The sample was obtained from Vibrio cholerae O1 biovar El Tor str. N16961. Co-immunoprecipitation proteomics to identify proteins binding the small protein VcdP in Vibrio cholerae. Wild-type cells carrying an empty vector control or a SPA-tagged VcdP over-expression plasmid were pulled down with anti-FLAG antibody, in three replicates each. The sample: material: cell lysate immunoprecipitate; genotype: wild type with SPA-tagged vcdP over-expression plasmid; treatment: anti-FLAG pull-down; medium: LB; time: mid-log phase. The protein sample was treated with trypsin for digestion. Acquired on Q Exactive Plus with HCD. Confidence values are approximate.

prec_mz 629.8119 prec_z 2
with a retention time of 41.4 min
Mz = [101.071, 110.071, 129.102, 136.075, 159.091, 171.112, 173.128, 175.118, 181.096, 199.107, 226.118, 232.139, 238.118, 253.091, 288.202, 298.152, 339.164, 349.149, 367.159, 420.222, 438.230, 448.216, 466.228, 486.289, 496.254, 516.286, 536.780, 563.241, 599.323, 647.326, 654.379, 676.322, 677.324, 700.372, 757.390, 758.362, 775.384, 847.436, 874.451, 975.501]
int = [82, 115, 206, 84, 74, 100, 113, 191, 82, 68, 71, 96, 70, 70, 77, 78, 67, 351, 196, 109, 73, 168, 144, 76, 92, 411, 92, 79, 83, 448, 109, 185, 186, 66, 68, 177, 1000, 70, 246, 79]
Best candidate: EGPTVQMGGAVGR
Posterior probability: 0.99
Alternative assignments: nothing close
PTMs: none
Chemical formula: C51H87N17O18S
Calculated monoisotopic mass: 1257.6136 Da
Matched intensity: 55%
Backbone bonds with an ion: 8 of 12
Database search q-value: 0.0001
Protein: H(+)/Cl(-) exchange transporter ClcA (clcA, Q9KM62)
Position in protein: 146-158
Neutral mass: 1257.609 Da
Order not fixed by the main ion series: E1-G2, G8-V11
Fragment matches:
175.118,y1
232.139,y2
516.286,y6
647.326,y7
775.384,y8
874.451,y9
975.501,y10
536.780,y11^2
758.362,y8-NH3
367.159,b4-H2O
466.228,b5-H2O
171.112,internal AV
181.096,internal PT-H2O
199.107,internal PT
101.071,imm Q